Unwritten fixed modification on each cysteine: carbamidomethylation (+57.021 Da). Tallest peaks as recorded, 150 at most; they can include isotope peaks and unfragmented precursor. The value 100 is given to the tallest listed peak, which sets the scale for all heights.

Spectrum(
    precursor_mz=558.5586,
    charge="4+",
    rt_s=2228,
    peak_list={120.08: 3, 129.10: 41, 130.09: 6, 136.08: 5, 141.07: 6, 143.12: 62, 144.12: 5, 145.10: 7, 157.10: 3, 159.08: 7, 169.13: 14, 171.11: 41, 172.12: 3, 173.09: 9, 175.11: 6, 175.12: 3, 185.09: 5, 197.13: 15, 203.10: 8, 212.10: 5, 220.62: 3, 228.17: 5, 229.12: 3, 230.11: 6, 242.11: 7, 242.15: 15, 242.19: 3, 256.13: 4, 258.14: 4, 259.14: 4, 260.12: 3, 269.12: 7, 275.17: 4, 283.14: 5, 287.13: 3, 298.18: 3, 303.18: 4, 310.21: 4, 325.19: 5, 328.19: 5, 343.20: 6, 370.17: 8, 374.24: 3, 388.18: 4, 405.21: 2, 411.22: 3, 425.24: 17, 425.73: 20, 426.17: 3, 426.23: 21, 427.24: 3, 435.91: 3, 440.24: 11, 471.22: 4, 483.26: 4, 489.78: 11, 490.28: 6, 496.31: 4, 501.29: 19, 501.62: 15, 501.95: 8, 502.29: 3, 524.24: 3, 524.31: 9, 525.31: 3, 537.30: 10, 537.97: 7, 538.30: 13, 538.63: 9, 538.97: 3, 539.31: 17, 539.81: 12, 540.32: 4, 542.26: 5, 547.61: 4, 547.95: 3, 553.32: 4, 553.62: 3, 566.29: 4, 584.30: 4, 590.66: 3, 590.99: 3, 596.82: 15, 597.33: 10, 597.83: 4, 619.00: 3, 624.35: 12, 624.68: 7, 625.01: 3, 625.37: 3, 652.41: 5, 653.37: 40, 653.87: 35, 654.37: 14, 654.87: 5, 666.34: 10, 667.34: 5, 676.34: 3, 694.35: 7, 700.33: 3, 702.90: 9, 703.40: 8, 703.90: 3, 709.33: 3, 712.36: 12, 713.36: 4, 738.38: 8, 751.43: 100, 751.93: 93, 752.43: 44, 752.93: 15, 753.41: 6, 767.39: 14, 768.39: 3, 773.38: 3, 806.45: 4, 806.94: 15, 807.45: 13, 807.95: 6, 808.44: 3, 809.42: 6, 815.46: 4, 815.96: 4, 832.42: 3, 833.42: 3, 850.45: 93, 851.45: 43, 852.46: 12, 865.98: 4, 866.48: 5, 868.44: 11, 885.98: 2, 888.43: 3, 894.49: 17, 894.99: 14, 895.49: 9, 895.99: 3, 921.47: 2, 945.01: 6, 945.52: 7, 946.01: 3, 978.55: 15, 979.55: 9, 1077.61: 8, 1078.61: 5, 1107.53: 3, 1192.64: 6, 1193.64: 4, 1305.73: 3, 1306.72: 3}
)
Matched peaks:
| m/z | ion |
|---|---|
| 175.12 | y1 +R |
| 303.18 | y2 +Q |
| 440.24 | y3 +H |
| 220.62 | y3²⁺ |
| 553.32 | y4 +I |
| 624.35 | y5 +A |
| 850.45 | y7 +PE |
| 425.73 | y7²⁺ |
| 978.55 | y8 +K |
| 489.78 | y8²⁺ |
| 1077.61 | y9 +V |
| 539.31 | y9²⁺ |
| 1192.64 | y10 +D |
| 596.82 | y10²⁺ |
| 1305.73 | y11 +L |
| 653.37 | y11²⁺ |
| 435.91 | y11³⁺ |
| 702.90 | y12²⁺ +V |
| 751.43 | y13²⁺ +P |
| 501.29 | y13³⁺ |
| 815.46 | y14²⁺ +Q |
| 865.98 | y15²⁺ +T |
| 894.49 | y16²⁺ +G |
| 945.01 | y17²⁺ +T |
| 171.11 | b2 +GL |
| 242.15 | b3 +A |
| 343.20 | b4 +T |
| 806.45 | y14-H2O²⁺ |
| 806.94 | y14-NH3²⁺ |
| 325.19 | b4-H2O |
| 426.23 | b5-H2O |
| 483.26 | b6-H2O |
| 584.30 | b7-H2O |
| 712.36 | b8-H2O |
| 809.42 | b9-H2O |
| 143.12 | a2 |
| 141.07 | internal-TG-H2O |
| 145.10 | internal-AT-CO |
| 159.08 | internal-TG |
| 169.13 | internal-PV-CO |
| 173.09 | internal-AT |
| 175.11 | internal-TT-CO |
| 185.09 | internal-TT-H2O |
| 197.13 | internal-PV |
| 203.10 | internal-TT |
| 212.10 | internal-TQ-H2O |
| 228.17 | internal-VK |
| 229.12 | internal-LD |
| 230.11 | internal-TQ |
| 242.11 | internal-TTG-H2O |
| 260.12 | internal-TTG |
| 269.12 | internal-GTQ-H2O |
| 287.13 | internal-GTQ |
| 310.21 | internal-PVL |
| 328.19 | internal-VLD |
| 388.18 | internal-TGTQ |
| 411.22 | internal-PEAI |
| 425.24 | internal-PVLD |
| 524.31 | internal-PVLDV |
| 676.34 | internal-PEAIHQ |
| 144.12 | a2 iso1 |
| 172.12 | b2 iso1 |
| 490.28 | y8²⁺ iso1 |
| 501.62 | y13³⁺ iso1 |
| 501.95 | y13³⁺ iso2 |
| 502.29 | y13³⁺ iso3 |
| 525.31 | internal-PVLDV iso1 |
| 539.81 | y9²⁺ iso1 |
| 540.32 | y9²⁺ iso2 |
| 597.33 | y10²⁺ iso1 |
| 597.83 | y10²⁺ iso2 |
| 653.87 | y11²⁺ iso1 |
| 654.37 | y11²⁺ iso2 |
| 654.87 | y11²⁺ iso3 |
| 703.40 | y12²⁺ iso1 |
| 703.90 | y12²⁺ iso2 |
| 713.36 | b8-H2O iso1 |
| 751.93 | y13²⁺ iso1 |
| 752.43 | y13²⁺ iso2 |
| 752.93 | y13²⁺ iso3 |
| 807.45 | y14-NH3²⁺ iso1 |
| 807.95 | y14-NH3²⁺ iso2 |
| 808.44 | y14-NH3²⁺ iso3 |
| 815.96 | y14²⁺ iso1 |
| 851.45 | y7 iso1 |
| 852.46 | y7 iso2 |
| 866.48 | y15²⁺ iso1 |
| 894.99 | y16²⁺ iso1 |
| 895.49 | y16²⁺ iso2 |
| 895.99 | y16²⁺ iso3 |
| 945.52 | y17²⁺ iso1 |
| 946.01 | y17²⁺ iso2 |
| 979.55 | y8 iso1 |
| 1078.61 | y9 iso1 |
| 1193.64 | y10 iso1 |
| 1306.72 | y11 iso1 |
Assignment: GLATTGTQPVLDVKPEAIHQR - 99%
Monoisotopic mass: 2230.2070 Da | Precursor mass error: -0.8 ppm | Share of listed intensity explained: 81% | Bond coverage: 18 of 20 | Neutral mass: 2230.205 Da | Stretches of unproven order: G1-L2, P15-E16

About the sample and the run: This one is from Homo sapiens. Spectra were acquired by HCD fragmentation.